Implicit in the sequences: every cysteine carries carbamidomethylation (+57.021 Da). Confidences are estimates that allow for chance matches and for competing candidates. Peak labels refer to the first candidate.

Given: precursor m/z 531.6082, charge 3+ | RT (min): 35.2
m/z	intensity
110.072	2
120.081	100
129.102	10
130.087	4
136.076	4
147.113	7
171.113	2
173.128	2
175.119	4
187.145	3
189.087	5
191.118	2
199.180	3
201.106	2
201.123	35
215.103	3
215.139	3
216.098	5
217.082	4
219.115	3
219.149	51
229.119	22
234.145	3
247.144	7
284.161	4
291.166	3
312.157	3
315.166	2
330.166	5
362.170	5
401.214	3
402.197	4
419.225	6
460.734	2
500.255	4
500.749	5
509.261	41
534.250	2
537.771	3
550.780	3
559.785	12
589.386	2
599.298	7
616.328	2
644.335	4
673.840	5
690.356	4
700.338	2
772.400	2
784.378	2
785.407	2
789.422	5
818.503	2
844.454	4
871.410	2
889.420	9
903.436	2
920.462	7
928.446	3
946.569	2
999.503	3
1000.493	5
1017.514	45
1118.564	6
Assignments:
- y1, 147.113
- y2, 234.145
- y3, 291.166
- y4, 419.225
- y5, 534.250
- y6, 690.356
- y7, 789.422
- y8, 920.462
- y8++, 460.734
- y9, 1017.514
- y9++, 509.261
- y10, 1118.564
- y10++, 559.785
- y11++, 616.328
- y12++, 673.840
- b2, 247.144
- b3, 362.170
- y1-H2O, 129.102
- y1-NH3, 130.087
- y4-H2O, 401.214
- y4-NH3, 402.197
- y7-NH3, 772.400
- y8-NH3, 903.436
- y9-H2O, 999.503
- y9-NH3, 1000.493
- y9-H2O++, 500.255
- y9-NH3++, 500.749
- y10-H2O++, 550.780
- a2, 219.149
- int(LT-CO), 187.145
- int(DL-CO), 201.123
- int(VD), 215.103
- int(LT), 215.139
- int(DL), 229.119
- int(DLT-H2O), 312.157
- int(DLT), 330.166
- int(PMVRD), 599.298
- F immonium, 120.081
Leading candidate: FVDLTPMVRDQGSK, confident, 99%
Chemical formula: C69H113N19O22S
Error: -0.0 ppm
Matched intensity: 84%
Measured neutral mass: 1591.803 Da
Order not shown by the fragments: F1-V2

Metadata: Recorded for this sample: run type: standard. MS2 fragmentation method: HCD. Sample: chemically synthesised peptides.